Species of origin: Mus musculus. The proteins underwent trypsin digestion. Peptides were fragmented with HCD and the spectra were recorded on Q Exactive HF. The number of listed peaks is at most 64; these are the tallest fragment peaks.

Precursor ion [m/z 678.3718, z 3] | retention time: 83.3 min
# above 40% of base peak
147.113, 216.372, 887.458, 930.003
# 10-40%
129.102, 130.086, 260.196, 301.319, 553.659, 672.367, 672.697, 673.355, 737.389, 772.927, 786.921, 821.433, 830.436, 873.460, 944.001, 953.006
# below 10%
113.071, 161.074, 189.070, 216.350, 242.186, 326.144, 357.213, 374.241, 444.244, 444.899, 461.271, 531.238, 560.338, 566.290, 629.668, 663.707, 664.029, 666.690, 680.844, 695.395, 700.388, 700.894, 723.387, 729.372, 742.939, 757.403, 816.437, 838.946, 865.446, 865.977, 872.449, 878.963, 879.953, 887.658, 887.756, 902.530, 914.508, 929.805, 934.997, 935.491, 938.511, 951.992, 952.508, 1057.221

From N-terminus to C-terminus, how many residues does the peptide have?
It has 18 residues.

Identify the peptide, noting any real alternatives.
GMADRIISMRTQLVSNLK
Estimated probability: 99%

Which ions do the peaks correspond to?
y1-H2O at 129.102; y1-NH3 at 130.086; y1 at 147.113; a2 at 161.074; b2 at 189.070; y2-H2O at 242.186; y2 at 260.196; y3-NH3 at 357.213; y3 at 374.241; y4-NH3 at 444.244; y4 at 461.271; b5 at 531.238; y5 at 560.338; b10^2+ at 566.290; parent-H2O^3+ at 672.367; parent-NH3^3+ at 672.697; b12^2+ at 680.844; y12^2+ at 695.395; b13^2+ at 737.389; y13-H2O^2+ at 742.939; b7 at 757.403; b14^2+ at 786.921; b15-H2O^2+ at 821.433; b15^2+ at 830.436; b16^2+ at 887.458; y8 at 902.530; y16-NH3^2+ at 914.508; b17-H2O^2+ at 934.997; b17-NH3^2+ at 935.491; b17^2+ at 944.001

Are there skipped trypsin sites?
2, namely after R5 and R10.

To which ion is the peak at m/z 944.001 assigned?
m/z 944.001 is labelled b17^2+, which refers to the first 17 residues (GMADRIISMRTQLVSNL), charge 2+.